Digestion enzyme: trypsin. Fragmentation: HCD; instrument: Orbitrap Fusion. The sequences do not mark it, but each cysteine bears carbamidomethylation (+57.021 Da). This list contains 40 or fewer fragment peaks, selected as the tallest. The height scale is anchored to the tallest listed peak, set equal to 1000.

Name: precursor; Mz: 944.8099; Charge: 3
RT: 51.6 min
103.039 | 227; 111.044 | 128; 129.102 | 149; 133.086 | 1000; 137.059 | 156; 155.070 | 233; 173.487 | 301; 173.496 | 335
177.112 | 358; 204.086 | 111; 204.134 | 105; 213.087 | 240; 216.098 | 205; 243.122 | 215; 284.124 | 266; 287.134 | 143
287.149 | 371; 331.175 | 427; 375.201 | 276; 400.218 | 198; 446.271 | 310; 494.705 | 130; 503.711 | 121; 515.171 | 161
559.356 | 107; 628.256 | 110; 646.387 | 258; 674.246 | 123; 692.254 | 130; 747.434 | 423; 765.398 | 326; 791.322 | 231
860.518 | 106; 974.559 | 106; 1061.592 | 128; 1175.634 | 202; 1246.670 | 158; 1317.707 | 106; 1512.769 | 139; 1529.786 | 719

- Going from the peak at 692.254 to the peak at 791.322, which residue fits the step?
  The two peaks differ by 99.068; this matches valine (V), residue mass 99.068.

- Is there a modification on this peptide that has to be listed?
  Yes. Reportable: deamidation on N1 and oxidation on M6.

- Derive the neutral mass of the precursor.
  Take the m/z, subtract 1.00728, multiply what remains by 3, and you get 2831.408 Da.

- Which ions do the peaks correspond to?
  1529.786 [y16]; 747.434 [y8]; 765.398 [y16^2]; 446.271 [y5]; 284.124 [internal-PDA]; 646.387 [y7]; 791.322 [b8]; 1175.634 [y12]; 400.218 [internal-NTAL]; 515.171 [b6-CH4SO]; 1246.670 [y13]; 129.102 [y1-H2O]; 287.134 [internal-NTA]; 1512.769 [y16-NH3]; 692.254 [b7]; 1061.592 [y11]; 674.246 [b7-H2O]; 628.256 [b7-CH4SO]; 559.356 [y6]; 974.559 [y10]; 860.518 [y9]; 1317.707 [y14]; 204.134 [y2]

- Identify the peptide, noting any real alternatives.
  N[+0.9840]GDSGM[+15.9949]LVNTALLPDAANSNITSIGGKGK, 95%

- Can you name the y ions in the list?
  y2, y5, y6, y7, y8, y9, y10, y11, y12, y13, y14 and y16.

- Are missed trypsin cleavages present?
  The chain stayed uncut after K27, which makes 1.